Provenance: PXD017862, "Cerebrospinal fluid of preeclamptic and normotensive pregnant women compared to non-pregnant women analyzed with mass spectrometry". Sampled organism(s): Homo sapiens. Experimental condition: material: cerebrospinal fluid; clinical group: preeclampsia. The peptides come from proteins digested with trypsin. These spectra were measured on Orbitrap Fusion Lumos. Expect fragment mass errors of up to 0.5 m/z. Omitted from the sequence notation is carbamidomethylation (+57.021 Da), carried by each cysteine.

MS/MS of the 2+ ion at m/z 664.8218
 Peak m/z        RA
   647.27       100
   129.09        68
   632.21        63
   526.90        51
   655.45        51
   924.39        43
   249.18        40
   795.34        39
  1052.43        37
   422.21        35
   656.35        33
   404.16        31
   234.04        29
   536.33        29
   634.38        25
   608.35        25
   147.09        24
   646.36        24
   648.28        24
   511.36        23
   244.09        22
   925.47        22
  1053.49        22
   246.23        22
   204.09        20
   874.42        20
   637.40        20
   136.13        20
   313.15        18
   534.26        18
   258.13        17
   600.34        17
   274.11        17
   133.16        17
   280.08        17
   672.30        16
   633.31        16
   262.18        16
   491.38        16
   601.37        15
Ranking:
- LYKEYPEGDSK: 0.99
Modified residues: none; Molecular formula: C60H89N13O21; Calculated mass: 1327.6296 Da; Backbone bonds with an ion: 7 of 10; Measured neutral mass: 1327.629 Da
Peaks accounted for:
y1-H2O	129.09
imm. Y	136.13
y1	147.09
y2	234.04
a2	249.18
y9++	526.90
b4	534.26
y10++	608.35
y6	632.21
y6 isotope	633.31
precursor-H2O++	655.45
y7	795.34
y8	924.39
y8 isotope	925.47
y9	1052.43
y9 isotope	1053.49